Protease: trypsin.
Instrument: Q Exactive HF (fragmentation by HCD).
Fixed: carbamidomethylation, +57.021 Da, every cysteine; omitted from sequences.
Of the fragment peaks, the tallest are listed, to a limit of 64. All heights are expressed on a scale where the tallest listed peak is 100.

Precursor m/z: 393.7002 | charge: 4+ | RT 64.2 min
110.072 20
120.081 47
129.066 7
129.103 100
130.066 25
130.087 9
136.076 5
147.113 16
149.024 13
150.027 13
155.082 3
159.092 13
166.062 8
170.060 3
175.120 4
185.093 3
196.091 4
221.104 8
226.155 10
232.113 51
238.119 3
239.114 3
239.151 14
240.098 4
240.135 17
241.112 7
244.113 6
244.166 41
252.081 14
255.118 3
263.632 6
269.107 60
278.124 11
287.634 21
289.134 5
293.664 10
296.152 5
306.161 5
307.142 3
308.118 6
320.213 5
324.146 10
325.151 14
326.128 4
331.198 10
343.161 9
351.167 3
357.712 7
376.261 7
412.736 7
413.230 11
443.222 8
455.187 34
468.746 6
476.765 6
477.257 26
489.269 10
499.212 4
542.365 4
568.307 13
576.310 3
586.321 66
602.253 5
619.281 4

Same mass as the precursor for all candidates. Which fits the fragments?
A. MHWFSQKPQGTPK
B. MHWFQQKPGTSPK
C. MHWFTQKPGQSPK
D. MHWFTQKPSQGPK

Which one? B, MHWFQQKPGTSPK.

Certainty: 99%
Interpreted peaks:
y1-H2O 129.103
y6 586.321
b2 269.107
imm F 120.081
y2 244.166
b3 455.187
y9-NH3²⁺ 477.257
imm H 110.072
y1 147.113
imm W 159.092
y6-H2O 568.307
y8-NH3²⁺ 413.230
y3 331.198
y2-H2O 226.155
y5 489.269
int(HW) 324.146
y6²⁺ 293.664
y1-NH3 130.087
int(PGTS) 343.161
a2 241.112
y8-H2O²⁺ 412.736
y7²⁺ 357.712
y9-H2O²⁺ 476.765
b4 602.253
int(HW-CO) 296.152
int(PG) 155.082
int(SP) 185.093